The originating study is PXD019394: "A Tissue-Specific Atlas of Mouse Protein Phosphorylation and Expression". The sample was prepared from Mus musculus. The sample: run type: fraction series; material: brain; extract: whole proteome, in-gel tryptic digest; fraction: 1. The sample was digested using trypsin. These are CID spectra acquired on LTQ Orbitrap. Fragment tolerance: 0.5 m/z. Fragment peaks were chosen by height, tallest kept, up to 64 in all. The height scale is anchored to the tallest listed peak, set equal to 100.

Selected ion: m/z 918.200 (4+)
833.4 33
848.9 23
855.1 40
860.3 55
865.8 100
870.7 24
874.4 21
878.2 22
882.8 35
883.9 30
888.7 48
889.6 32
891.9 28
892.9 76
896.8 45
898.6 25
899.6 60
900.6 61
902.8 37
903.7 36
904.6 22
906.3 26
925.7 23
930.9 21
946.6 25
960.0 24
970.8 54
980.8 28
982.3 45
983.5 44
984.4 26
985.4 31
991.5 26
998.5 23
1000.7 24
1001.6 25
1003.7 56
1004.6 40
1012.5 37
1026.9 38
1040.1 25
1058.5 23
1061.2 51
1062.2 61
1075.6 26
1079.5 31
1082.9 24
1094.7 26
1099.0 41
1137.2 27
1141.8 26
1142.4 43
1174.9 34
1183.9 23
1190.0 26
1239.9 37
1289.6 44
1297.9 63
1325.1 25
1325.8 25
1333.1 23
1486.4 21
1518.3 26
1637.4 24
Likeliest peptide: NFTQGLVEDAPDGSDASPLVHQAEVAQQEFLEVK at M+1 [0.90]
PTMs: none
Formula: C160H246N42O57
Share of listed intensity explained: 29%
Source protein: Microtubule-actin cross-linking factor 1, isoforms 1/2/3/4 (Macf1, Q9QXZ0)
Residues: 5035-5068
Species: Mus musculus
Order not fixed by the main ion series: N1-L6, E8-D9, D12-D15, S17-L19, V20-E24, Q27-K34
Fragment annotation:
mz,ion
833.4,y(23)(3+)
865.8,y(24)(3+)
874.4,y(7)-H2O
878.2,y(15)(2+)
970.8,y(27)(3+)
998.5,b(20)-H2O(2+)
1003.7,y(28)(3+)
1026.9,y(18)(2+)
1058.5,b(10)-NH3
1062.2,y(19)(2+)
1075.6,b(10)
1239.9,b(24)(2+)
1289.6,b(25)(2+)
1297.9,y(24)(2+)
1325.1,b(26)(2+)
1333.1,y(25)(2+)